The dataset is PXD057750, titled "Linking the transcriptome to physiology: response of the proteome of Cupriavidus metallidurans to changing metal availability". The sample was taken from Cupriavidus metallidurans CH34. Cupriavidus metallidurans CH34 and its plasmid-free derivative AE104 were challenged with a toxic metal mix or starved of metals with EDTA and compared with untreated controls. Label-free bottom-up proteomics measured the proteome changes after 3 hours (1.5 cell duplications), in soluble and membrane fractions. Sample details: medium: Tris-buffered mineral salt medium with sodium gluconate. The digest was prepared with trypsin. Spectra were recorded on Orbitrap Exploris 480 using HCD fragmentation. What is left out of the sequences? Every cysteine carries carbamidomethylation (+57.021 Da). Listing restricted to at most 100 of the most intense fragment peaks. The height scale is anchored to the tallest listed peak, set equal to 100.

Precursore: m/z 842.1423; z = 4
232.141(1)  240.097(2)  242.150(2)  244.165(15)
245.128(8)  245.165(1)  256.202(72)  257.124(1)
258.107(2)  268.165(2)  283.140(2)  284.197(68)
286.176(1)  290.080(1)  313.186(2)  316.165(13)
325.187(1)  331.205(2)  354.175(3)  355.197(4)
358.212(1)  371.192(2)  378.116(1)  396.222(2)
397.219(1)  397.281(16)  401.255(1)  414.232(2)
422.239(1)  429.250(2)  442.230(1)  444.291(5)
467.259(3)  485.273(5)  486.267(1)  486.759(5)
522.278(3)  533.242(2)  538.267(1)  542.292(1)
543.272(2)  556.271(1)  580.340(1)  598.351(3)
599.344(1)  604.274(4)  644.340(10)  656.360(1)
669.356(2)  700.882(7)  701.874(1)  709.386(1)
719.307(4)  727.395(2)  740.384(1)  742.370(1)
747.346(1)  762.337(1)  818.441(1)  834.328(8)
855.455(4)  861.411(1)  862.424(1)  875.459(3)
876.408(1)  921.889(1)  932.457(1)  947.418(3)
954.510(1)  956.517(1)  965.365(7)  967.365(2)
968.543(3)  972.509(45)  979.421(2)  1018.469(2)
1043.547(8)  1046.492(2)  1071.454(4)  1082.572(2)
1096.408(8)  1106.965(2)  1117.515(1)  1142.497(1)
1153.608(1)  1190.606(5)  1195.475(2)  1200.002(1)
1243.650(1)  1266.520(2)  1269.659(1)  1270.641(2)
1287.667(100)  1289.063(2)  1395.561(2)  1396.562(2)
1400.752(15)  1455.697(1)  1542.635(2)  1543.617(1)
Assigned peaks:
244.165	y2 +PK
533.242	y4 +CE
604.274	y5 +A
719.307	y6 +D
834.328	y7 +D
965.365	y8 +M
1096.408	y9 +M
1195.475	y10 +V
1266.520	y11 +A
1395.561	y12 +E
1542.635	y13 +F
921.889	y16(2+) +GN(+0.98)K
1071.454	y20(2+)
1106.965	y21(2+) +A
1142.497	y22(2+) +A
1018.469	y29(3+)
313.186	b4
414.232	b5 +T
485.273	b6 +A
598.351	b7 +I
727.395	b8 +E
855.455	b9 +Q
968.543	b10 +I
1082.572	b11 +N
1153.608	b12 +A
355.197	y3-H2O
396.222	b5-H2O
467.259	b6-H2O
580.340	b7-H2O
709.386	b8-H2O
1396.562	y12 13C
Putative IDs:
#1 AGALTAIEQINAAGGANGN(+0.98)KFEAVMMDDACEPK (low, 60%)
#2 AGALTAIEQINAAGGAN(+0.98)GNKFEAVMMDDACEPK (very low, 35%)
The site of the modification is ambiguous.
Source protein: Leucine/isoleucine/valine transporter subunit, periplasmic-binding component of ABC superfamily (livK1, Q1LKG9) | Protein positions: 52-84 | Species: Cupriavidus metallidurans | Precursor neutral mass: 3364.540 Da